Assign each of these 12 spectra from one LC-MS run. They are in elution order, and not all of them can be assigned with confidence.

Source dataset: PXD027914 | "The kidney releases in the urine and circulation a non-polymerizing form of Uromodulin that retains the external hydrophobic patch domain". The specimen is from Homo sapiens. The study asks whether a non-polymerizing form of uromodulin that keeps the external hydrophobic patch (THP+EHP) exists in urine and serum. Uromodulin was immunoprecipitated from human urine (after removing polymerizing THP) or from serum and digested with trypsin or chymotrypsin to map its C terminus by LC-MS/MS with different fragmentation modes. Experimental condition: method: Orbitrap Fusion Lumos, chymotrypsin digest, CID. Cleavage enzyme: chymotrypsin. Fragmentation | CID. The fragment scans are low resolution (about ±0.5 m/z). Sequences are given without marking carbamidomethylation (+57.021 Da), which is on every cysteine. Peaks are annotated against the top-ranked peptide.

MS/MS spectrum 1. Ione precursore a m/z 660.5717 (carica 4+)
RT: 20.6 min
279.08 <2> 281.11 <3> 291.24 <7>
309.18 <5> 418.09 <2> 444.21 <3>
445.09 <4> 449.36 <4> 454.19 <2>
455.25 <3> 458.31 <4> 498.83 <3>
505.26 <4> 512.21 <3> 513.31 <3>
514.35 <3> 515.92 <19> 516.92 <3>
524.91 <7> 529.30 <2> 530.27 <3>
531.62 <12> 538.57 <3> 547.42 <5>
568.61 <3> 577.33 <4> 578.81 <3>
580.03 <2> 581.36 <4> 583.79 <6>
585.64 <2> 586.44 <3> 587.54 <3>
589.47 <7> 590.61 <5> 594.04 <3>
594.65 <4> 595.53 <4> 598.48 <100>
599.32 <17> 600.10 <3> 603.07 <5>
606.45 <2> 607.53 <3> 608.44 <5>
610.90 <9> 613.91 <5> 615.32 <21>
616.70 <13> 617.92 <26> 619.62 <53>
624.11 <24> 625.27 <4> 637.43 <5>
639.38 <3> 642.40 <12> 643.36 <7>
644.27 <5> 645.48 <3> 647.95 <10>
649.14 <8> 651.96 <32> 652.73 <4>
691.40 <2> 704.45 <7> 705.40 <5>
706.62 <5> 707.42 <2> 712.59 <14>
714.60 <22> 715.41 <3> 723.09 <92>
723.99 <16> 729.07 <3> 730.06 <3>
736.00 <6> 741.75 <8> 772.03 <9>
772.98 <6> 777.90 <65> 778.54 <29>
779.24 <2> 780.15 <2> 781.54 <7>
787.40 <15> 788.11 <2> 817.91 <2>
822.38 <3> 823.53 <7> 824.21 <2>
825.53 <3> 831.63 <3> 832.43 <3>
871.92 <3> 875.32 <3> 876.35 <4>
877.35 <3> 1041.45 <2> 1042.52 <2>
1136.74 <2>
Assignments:
309.18 → b3
418.09 → y3
515.92 → y12+++
598.48 → y9++
616.70 → b11++
642.40 → b6
712.59 → y17+++ or b18+++
723.09 → b13++
741.75 → b19+++
777.90 → y19+++
787.40 → b20+++
876.35 → y7
877.35 → y7 isotope
First choice: GNHPVHRVVVHPDYRQNESHN(deam)F
Reliability: 75%
Competing matches: GNHPVHRVVVHPDYRQN(deam)ESHNF, 15%

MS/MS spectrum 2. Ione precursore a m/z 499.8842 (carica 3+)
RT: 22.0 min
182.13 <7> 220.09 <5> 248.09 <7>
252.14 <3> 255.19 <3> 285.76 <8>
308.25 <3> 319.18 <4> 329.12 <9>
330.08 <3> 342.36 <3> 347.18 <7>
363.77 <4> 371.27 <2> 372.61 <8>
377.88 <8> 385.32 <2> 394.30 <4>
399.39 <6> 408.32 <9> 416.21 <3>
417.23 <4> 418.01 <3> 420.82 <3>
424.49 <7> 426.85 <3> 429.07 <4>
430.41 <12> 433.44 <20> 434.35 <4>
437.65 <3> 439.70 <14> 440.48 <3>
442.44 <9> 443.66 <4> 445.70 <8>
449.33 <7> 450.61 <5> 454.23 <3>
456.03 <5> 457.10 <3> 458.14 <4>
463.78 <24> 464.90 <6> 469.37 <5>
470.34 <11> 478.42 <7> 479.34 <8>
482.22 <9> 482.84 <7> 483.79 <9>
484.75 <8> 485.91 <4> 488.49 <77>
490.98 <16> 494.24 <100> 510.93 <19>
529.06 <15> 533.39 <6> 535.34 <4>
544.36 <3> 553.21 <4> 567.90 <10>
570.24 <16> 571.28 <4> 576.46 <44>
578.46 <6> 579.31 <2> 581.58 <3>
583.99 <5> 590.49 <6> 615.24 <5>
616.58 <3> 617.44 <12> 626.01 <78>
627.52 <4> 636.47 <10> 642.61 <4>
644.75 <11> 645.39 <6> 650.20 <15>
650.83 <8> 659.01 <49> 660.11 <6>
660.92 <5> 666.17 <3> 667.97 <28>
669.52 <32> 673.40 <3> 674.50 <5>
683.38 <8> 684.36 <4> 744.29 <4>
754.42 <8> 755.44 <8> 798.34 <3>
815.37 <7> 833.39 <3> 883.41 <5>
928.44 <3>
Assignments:
182.13 → y1
220.09 → a2
248.09 → b2
285.76 → y4++
329.12 → b3-H2O
347.18 → b3
377.88 → y6++
408.32 → b7++
439.70 → b11+++
442.44 → y7++
494.24 → precursor-H2O+++
510.93 → y8++
570.24 → y4
571.28 → y4 isotope
576.46 → y9++
615.24 → b5
626.01 → y10++
659.01 → b11++
669.52 → y11++
683.38 → y5
684.36 → y5 isotope
744.29 → b6
754.42 → y6
815.37 → b7
883.41 → y7
928.44 → b8
First choice: CSVMHEALHNHY
Reliability: 99%
Competing matches: n/a
Elemental formula: C63H92N20O19S2

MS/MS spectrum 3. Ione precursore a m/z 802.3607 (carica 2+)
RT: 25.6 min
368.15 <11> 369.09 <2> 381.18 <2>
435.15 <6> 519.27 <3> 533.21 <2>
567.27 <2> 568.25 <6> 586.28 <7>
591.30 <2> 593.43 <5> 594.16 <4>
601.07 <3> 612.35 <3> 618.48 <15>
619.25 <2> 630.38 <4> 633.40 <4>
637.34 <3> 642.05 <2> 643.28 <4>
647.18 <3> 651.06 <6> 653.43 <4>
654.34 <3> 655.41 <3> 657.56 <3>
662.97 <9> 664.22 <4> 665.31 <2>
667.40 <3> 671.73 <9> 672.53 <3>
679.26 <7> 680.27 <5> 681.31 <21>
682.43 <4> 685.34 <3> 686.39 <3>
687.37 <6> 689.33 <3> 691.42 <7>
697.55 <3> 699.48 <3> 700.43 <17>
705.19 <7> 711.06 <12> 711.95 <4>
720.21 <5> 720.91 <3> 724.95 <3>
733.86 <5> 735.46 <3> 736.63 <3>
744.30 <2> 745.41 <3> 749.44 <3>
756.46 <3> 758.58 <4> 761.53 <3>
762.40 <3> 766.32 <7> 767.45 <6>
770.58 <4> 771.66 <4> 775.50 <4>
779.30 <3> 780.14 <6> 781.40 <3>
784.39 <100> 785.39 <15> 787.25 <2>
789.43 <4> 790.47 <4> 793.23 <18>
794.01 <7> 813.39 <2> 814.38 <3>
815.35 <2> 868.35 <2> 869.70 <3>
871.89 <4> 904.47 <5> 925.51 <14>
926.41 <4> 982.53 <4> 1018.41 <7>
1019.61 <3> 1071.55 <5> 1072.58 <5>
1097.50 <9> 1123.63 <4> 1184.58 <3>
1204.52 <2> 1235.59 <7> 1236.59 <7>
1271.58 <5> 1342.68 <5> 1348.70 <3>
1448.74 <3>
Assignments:
568.25 → b6-H2O
586.28 → b6
643.28 → b7
662.97 → b15-H2O++
671.73 → b15++
679.26 → y7
700.43 → b8
779.30 → b9-H2O
793.23 → precursor-H2O++
904.47 → y9
925.51 → b10
926.41 → b10 isotope
982.53 → b11
1018.41 → y11
1097.50 → b12
1184.58 → b13
1204.52 → y13
1271.58 → b14
1342.68 → b15
First choice: VRGSGEGGPQGN(deam)SSAGW
Reliability: 98%
Competing matches: n/a
Elemental formula: C65H98N22O26

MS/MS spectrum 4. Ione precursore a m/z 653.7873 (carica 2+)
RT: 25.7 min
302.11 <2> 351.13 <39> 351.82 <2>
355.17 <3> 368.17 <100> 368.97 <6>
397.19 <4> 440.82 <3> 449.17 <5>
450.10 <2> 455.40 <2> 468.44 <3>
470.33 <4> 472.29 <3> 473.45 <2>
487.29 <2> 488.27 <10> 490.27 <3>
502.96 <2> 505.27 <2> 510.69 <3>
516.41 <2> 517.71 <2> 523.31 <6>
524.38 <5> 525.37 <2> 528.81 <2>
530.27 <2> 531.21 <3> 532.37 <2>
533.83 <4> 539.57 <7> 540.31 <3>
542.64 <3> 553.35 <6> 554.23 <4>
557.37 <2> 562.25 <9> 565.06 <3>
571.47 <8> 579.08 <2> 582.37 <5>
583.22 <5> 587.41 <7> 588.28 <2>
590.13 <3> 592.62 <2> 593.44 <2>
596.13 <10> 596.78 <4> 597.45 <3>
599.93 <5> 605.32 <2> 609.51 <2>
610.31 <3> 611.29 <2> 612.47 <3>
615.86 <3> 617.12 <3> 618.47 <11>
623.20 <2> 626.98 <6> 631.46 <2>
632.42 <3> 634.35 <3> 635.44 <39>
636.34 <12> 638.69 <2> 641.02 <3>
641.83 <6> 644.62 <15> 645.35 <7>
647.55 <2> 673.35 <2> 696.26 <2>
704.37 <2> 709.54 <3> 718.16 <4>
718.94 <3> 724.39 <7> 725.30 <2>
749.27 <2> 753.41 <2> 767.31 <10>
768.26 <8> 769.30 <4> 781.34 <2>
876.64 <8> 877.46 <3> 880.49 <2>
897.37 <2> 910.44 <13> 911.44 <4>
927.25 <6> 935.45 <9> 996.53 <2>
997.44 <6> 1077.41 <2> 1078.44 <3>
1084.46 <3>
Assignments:
397.19 → y4
449.17 → b5-H2O
571.47 → b13++
583.22 → y6
644.62 → precursor-H2O++
724.39 → b8
725.30 → b8 isotope
781.34 → b9
897.37 → y10
910.44 → b10
911.44 → b10 isotope
997.44 → b11
1084.46 → b12
First choice: SGQHGSGLGESSGF
Reliability: 99%
Competing matches: n/a
Elemental formula: C53H79N17O22

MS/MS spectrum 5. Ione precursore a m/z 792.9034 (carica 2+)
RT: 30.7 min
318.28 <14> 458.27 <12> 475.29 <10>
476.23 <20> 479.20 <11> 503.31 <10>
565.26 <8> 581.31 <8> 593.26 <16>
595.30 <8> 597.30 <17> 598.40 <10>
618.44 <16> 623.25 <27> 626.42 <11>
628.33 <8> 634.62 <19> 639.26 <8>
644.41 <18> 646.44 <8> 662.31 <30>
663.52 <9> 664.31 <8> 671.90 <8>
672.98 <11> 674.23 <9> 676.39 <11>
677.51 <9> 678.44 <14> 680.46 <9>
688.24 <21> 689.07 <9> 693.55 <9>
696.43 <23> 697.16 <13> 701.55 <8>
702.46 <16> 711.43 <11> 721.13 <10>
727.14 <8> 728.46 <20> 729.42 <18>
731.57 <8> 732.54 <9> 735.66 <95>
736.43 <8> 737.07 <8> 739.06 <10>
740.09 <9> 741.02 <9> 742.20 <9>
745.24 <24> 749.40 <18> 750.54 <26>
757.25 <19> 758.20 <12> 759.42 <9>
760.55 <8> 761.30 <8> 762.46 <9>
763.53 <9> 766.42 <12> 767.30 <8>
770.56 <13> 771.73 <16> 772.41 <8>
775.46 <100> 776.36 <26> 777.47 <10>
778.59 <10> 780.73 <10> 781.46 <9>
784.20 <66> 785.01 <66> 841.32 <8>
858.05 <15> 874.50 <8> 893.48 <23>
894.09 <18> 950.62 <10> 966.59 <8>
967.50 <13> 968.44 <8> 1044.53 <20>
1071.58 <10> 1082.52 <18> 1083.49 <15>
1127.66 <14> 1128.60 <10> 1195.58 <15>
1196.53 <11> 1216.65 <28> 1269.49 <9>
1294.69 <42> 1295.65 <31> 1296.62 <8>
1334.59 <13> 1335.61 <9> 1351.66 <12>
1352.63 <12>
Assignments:
503.31 → y5
618.44 → y6
735.66 → y14++
749.40 → b7-H2O
784.20 → precursor-H2O++
967.50 → b9
968.44 → b9 isotope
1071.58 → y10
1082.52 → b10
1083.49 → b10 isotope
1195.58 → b11
1196.53 → b11 isotope
1294.69 → b12
1295.65 → b12 isotope
1334.59 → b13-NH3
1335.61 → b13-NH3 isotope
1351.66 → b13
1352.63 → b13 isotope
First choice: DGVQNPRAEDLVGKS
Reliability: 99%
Competing matches: n/a
Elemental formula: C65H109N21O25

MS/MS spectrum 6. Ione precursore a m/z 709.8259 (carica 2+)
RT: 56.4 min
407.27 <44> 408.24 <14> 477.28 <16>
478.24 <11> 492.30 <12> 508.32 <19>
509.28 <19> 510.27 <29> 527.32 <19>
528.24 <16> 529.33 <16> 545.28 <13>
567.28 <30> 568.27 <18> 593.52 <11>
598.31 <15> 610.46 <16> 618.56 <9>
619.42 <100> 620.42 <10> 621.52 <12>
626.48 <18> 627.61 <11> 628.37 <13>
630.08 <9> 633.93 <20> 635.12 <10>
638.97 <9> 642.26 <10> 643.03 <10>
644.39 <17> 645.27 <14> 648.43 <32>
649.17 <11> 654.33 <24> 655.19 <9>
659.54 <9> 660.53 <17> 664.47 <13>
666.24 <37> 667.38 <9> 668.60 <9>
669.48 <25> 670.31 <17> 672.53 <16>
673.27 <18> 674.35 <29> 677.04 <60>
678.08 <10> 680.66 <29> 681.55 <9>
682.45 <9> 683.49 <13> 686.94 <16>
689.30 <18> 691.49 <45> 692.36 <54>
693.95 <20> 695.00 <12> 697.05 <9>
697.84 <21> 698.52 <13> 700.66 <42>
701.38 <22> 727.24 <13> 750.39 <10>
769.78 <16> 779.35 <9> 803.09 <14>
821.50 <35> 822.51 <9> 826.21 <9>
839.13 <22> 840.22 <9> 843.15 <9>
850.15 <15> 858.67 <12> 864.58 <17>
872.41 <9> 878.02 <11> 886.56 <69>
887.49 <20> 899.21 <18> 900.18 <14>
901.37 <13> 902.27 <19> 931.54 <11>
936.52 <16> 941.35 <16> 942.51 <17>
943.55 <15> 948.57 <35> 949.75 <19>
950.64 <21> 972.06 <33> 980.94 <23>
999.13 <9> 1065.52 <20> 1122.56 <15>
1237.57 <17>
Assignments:
492.30 → b5
598.31 → y5
619.42 → b12++
674.35 → b7-H2O or y12++
692.36 → b7
700.66 → precursor-H2O++
727.24 → y6
821.50 → b8
822.51 → b8 isotope
826.21 → y7
936.52 → b9
1065.52 → b10
1122.56 → b11
1237.57 → b12
First choice: ALHGLTVEDEGN(deam)Y
Reliability: 98%
Competing matches: n/a
Elemental formula: C61H91N15O24

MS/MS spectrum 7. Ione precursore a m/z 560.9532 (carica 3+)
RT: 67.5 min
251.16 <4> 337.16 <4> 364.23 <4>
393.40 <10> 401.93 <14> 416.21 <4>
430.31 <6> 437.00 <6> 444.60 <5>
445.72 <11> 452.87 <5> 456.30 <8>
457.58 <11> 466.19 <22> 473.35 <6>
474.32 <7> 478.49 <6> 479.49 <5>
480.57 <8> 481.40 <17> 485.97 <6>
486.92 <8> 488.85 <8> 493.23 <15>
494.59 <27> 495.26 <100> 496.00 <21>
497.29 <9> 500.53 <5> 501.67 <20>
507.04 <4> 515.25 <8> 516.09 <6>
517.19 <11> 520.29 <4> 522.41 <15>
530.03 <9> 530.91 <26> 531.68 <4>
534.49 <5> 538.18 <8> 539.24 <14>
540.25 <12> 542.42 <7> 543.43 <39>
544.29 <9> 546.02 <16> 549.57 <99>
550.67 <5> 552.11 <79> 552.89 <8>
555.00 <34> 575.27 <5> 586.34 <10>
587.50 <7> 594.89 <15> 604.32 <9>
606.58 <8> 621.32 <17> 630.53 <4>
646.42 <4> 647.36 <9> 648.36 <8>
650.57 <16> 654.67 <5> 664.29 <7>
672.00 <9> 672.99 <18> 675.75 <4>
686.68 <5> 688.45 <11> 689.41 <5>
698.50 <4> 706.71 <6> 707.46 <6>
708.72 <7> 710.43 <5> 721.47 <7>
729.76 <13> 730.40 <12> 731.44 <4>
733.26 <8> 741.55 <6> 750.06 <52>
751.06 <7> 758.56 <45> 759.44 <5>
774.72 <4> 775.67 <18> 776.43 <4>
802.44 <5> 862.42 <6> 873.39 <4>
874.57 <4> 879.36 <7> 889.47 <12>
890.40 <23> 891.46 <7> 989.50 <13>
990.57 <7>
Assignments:
251.16 → b2
337.16 → y3
364.23 → b3
401.93 → b7++
466.19 → b8++
493.23 → y4
497.29 → y8++
530.91 → b9++
555.00 → precursor-H2O+++
575.27 → b5
594.89 → b10++
604.32 → y5-NH3
621.32 → y5
672.99 → b11++
688.45 → b6
689.41 → b6 isotope
729.76 → b12++
758.56 → b13++
802.44 → b7
879.36 → y7
First choice: LHLPNLNEEQRNGF
Reliability: 99%
Competing matches: n/a
Elemental formula: C73H113N23O23

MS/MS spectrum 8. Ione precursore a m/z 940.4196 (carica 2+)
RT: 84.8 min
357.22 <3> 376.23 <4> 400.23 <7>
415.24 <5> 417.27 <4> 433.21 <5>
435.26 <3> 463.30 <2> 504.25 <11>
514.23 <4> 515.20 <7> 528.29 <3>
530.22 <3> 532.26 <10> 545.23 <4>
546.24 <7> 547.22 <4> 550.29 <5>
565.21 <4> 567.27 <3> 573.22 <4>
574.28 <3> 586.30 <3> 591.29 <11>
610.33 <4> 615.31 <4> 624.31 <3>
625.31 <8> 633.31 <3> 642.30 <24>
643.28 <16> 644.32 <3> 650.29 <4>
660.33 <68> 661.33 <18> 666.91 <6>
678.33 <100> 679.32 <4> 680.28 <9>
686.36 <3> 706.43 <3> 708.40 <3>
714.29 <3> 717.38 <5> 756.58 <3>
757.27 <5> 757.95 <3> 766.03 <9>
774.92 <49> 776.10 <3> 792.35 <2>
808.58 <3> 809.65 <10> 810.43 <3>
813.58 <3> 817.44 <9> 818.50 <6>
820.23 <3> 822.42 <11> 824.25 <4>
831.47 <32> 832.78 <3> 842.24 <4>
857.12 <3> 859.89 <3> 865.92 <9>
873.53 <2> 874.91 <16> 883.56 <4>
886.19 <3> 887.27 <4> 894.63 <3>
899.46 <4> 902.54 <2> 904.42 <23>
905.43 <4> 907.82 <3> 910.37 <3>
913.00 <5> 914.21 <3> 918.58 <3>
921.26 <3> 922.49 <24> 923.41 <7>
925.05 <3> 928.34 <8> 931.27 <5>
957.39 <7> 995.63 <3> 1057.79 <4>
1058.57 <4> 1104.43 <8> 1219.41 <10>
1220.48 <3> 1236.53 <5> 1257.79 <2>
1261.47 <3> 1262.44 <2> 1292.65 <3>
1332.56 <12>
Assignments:
530.22 → y5-H2O
586.30 → b4
686.36 → a5
714.29 → b5
774.92 → b12++
824.25 → b6-H2O
831.47 → b13++
842.24 → b6
874.91 → b14++
957.39 → b7
1104.43 → b8
1219.41 → b9
1220.48 → b9 isotope
1332.56 → b10
First choice: HCQCKQDFN(deam)ITDISL
Reliability: 99%
Competing matches: n/a
Elemental formula: C78H122N22O28S2

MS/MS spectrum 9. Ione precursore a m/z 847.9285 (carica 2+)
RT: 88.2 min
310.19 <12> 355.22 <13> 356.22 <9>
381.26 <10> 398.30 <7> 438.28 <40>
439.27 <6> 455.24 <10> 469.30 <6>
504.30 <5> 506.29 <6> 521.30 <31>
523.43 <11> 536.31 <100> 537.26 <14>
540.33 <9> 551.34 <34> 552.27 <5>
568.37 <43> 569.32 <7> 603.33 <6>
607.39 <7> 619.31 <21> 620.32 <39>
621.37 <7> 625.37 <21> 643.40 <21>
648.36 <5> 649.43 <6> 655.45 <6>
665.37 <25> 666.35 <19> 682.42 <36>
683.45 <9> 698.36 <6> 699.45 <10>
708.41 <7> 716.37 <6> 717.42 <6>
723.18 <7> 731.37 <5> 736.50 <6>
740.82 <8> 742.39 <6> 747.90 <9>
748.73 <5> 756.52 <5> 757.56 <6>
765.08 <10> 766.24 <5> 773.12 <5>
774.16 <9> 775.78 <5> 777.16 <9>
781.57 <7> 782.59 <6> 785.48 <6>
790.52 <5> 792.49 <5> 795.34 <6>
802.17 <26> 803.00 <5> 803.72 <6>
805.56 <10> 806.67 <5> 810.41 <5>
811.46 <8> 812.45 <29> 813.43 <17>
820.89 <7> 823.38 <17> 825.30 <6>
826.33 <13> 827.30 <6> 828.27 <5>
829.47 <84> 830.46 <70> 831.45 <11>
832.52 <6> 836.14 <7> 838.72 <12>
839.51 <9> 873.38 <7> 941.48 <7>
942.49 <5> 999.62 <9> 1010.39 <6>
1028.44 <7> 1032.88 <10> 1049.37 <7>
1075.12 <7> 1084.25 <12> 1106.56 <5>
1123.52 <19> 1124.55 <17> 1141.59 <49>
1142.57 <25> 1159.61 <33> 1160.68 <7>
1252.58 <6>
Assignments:
310.19 → y2
536.31 → y4
537.26 → y4 isotope
540.33 → b5-H2O
649.43 → y5
655.45 → b6-NH3
736.50 → y6
742.39 → b7-NH3
747.90 → y13++
823.38 → y7
941.48 → b9-H2O
1028.44 → b10-H2O
1141.59 → b11-H2O
1159.61 → b11
1160.68 → b11 isotope
1252.58 → y11
First choice: LSLEN(deam)NSISSIPEKY
Reliability: 70%
Competing matches: LSLENN(deam)SISSIPEKY, 25%

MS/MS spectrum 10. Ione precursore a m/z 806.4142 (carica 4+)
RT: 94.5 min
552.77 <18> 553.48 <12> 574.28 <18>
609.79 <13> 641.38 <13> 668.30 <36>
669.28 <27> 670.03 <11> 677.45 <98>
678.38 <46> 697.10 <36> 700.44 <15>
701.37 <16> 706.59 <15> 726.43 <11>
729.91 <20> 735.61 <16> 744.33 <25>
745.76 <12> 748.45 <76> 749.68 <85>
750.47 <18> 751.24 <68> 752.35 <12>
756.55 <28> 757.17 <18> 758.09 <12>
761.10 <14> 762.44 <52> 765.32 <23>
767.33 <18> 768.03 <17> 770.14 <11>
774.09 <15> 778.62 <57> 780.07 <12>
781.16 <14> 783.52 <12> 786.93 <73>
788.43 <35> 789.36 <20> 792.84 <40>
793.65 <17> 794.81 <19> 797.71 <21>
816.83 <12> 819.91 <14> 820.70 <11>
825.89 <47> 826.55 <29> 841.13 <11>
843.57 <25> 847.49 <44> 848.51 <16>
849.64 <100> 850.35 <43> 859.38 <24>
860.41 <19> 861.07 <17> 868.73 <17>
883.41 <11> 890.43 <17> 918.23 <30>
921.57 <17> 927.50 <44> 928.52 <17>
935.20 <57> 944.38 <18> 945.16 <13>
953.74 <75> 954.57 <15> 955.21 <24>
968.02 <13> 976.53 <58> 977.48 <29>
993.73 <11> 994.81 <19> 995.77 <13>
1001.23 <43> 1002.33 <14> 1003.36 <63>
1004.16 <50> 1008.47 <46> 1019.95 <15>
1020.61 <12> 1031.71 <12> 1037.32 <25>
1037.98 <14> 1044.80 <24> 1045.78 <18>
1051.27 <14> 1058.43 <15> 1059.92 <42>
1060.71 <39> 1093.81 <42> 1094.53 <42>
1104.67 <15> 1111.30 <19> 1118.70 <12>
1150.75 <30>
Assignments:
677.45 → y7
678.38 → y7 isotope
748.45 → y8
778.62 → y22+++
847.49 → y9
848.51 → y9 isotope
890.43 → b8
918.23 → y17++
935.20 → b17++
953.74 → y18++
976.53 → y10
977.48 → y10 isotope
1008.47 → y28+++
1059.92 → b19++
1104.67 → y11
First choice: ISCTNKAN(deam)LSQVADHLDHIKEVAGARAVGF
Reliability: 45%
Competing matches: ISCTN(deam)KANLSQVADHLDHIKEVAGARAVGF, 35%; ISCTNKANLSQ(deam)VADHLDHIKEVAGARAVGF, 5%

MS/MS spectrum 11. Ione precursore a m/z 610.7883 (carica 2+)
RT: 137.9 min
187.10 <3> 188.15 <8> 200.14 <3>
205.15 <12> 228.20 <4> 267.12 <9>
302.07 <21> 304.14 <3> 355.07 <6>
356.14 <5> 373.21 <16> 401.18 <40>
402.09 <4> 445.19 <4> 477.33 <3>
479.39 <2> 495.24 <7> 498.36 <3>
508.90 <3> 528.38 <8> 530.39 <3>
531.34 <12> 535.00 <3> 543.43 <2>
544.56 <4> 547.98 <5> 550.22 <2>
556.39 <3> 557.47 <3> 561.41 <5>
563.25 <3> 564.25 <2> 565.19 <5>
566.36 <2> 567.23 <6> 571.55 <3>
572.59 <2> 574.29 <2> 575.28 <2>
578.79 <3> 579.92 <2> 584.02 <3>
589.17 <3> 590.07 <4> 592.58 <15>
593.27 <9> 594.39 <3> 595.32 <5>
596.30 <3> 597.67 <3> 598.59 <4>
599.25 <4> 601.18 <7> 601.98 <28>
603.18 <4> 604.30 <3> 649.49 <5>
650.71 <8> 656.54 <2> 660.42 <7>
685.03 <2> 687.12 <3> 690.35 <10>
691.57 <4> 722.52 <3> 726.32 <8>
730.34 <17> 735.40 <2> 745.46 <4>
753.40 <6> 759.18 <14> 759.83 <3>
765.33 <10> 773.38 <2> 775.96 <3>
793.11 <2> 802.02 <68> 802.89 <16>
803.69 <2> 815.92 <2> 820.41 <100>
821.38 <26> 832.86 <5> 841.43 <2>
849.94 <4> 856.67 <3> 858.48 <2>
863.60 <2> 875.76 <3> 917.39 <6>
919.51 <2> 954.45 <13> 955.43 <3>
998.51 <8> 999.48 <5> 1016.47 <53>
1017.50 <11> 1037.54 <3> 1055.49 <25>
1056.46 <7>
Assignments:
187.10 → b2
267.12 → y2
302.07 → b3
373.21 → a4
401.18 → b4
402.09 → b4 isotope
495.24 → y4
593.27 → b6-H2O
594.39 → b6-H2O isotope
601.98 → precursor-H2O++
726.32 → b7
820.41 → y7
821.38 → y7 isotope
841.43 → b8
919.51 → y8
954.45 → b9
955.43 → b9 isotope
1016.47 → y9-H2O
1017.50 → y9-H2O isotope
1037.54 → b10-H2O
1055.49 → b10
1056.46 → b10 isotope
First choice: DADVPLDDLTF
Reliability: 99%
Competing matches: n/a
Elemental formula: C54H81N11O21

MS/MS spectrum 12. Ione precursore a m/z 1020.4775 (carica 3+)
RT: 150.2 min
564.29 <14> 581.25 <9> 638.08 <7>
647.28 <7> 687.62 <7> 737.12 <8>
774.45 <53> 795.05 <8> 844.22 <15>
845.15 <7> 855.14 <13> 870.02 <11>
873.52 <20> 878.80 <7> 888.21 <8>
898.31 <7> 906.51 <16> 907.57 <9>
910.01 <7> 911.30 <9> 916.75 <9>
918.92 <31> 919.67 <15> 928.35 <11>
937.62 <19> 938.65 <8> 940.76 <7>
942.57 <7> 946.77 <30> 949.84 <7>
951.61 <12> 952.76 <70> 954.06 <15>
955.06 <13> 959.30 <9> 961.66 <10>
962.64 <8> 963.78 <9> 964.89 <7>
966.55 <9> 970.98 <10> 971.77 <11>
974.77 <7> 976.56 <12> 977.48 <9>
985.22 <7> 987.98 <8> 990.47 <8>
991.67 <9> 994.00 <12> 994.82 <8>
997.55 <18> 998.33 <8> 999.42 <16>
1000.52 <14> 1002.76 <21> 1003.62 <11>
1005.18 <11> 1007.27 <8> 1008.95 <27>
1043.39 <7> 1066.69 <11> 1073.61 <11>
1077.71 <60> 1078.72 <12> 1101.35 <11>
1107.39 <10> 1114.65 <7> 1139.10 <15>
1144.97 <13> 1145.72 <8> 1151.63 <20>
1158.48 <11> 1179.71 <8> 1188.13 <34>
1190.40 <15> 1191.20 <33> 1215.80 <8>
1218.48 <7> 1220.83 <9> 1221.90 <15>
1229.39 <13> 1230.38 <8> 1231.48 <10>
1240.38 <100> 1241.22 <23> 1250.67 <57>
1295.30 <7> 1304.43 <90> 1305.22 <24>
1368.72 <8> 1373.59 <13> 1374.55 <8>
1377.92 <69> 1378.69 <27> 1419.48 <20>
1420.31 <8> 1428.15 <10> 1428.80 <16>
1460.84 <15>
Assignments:
564.29 → y4-NH3
581.25 → y4
638.08 → b11++
687.62 → b12++
737.12 → b13++
844.22 → b15++
906.51 → y7
907.57 → y7 isotope
942.57 → b17-H2O++
951.61 → b17++
997.55 → b9-H2O
1008.95 → b18++
1043.39 → y8
1077.71 → b19++
1158.48 → y9
1240.38 → b22++
1304.43 → b23++
1368.72 → b24-H2O++
1373.59 → y11 or b12
1377.92 → b24++
1428.15 → b25++
First choice: MISRTPEVTCVVVDVSQDDPEVQFTW with a sodium ion in place of a proton (+21.982 Da) (unlocalised)
Reliability: 40%
Competing matches: n/a